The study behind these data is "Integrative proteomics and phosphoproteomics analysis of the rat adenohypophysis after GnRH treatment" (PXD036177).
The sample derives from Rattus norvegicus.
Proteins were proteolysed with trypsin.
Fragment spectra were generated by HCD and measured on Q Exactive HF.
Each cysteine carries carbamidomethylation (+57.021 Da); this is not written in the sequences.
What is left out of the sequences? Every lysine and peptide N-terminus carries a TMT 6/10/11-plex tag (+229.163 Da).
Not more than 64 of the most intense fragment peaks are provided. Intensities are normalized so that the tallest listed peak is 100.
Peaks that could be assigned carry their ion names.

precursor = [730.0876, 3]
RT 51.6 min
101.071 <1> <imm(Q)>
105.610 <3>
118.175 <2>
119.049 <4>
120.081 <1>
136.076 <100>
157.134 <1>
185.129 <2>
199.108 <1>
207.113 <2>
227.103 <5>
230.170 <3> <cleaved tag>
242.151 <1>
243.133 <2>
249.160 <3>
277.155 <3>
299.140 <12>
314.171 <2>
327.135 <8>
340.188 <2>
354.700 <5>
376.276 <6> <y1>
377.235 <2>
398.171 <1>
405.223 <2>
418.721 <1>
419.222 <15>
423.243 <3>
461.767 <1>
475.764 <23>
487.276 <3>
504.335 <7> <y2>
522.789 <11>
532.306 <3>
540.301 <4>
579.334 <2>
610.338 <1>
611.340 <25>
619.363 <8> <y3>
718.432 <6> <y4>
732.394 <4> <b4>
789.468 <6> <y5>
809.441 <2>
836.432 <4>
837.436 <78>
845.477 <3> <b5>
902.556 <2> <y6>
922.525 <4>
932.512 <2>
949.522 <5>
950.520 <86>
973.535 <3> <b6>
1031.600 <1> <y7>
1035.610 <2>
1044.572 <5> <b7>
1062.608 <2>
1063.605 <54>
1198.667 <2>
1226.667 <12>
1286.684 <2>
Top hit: LQTCLQALELAVDQK, probability 90%
Protein: FYVE and coiled-coil domain-containing protein 1 (Fyco1, D3Z9D2); Position in protein: 311-325; Observed mass: 2187.241 Da; Residues whose order the peaks leave open: L1-C4